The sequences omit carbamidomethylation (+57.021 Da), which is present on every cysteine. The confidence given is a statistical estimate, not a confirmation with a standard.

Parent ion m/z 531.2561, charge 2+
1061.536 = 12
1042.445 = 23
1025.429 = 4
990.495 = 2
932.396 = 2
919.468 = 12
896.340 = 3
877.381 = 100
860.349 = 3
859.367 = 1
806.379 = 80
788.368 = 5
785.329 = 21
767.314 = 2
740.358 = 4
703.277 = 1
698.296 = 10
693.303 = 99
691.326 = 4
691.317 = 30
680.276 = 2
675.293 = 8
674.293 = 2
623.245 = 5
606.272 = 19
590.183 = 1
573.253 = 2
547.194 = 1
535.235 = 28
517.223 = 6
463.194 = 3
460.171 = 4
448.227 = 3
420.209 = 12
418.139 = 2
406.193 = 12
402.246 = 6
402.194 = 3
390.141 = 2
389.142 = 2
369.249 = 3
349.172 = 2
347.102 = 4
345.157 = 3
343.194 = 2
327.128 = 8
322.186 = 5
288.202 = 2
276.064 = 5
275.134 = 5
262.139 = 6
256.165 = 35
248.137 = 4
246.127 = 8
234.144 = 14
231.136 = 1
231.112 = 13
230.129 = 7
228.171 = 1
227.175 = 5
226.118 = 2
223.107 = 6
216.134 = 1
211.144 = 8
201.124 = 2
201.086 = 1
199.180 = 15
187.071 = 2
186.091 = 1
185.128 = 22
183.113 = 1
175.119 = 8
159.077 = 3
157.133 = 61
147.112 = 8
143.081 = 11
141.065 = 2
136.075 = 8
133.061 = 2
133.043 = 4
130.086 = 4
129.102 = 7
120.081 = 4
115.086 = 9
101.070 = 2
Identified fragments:
133.043  imm C(cam)
157.133  a2
175.119  y1
185.128  b2
228.171  a3
256.165  b3
288.202  y2
347.102  internal ADC
402.246  y3
674.293  y5-NH3
691.317  y5
859.367  y7-H2O
860.349  y7-NH3
877.381  y7
Putative peptide: AIADCENIR 0.98
PTMs: only the fixed ones
Mass error: +0.5 ppm
Explained intensity: 32%

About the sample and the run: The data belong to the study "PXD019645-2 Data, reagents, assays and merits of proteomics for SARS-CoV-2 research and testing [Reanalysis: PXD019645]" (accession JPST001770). Digestion: trypsin. MS used: Orbitrap Fusion Lumos.